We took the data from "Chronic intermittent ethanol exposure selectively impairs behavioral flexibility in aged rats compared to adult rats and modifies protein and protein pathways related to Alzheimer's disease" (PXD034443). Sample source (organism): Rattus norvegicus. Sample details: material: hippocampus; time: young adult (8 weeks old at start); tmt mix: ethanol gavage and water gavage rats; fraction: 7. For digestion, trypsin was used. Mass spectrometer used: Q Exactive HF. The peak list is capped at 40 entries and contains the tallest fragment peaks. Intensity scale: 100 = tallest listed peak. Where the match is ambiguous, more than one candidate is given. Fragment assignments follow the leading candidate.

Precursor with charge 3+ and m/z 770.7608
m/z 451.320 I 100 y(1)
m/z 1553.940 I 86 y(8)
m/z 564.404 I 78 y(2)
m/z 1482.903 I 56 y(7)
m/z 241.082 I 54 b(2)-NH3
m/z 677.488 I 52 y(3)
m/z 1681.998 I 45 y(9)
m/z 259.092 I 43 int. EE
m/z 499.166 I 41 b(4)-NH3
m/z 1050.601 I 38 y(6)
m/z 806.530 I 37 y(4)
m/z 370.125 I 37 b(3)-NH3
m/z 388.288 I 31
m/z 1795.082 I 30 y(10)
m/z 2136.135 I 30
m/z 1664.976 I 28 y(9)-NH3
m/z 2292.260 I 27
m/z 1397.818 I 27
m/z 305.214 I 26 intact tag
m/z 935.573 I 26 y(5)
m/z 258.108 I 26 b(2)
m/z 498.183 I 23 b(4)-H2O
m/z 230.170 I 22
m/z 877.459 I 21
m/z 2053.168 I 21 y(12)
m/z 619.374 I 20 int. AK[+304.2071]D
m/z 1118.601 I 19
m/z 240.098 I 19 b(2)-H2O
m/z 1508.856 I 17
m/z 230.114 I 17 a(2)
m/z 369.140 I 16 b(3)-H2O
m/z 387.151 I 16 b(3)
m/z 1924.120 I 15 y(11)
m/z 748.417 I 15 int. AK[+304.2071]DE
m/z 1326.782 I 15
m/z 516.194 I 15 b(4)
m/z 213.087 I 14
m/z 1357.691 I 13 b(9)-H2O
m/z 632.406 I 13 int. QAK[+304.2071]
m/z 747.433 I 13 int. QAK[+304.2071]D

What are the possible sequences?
{"QEEELQAK[+304.2071]DEELLK[+304.2071]": "99%"}

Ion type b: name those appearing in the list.
b2, b3 and b4.

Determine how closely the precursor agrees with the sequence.
theoretical_mz=770.7610; error=-0.3 ppm.

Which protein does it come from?
Myosin-10 (Myh10, Q9JLT0), residues 850 to 863.

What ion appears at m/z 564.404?
The ion at m/z 564.404 is y(2), corresponding to the last 2 residues (LK), charge 1+.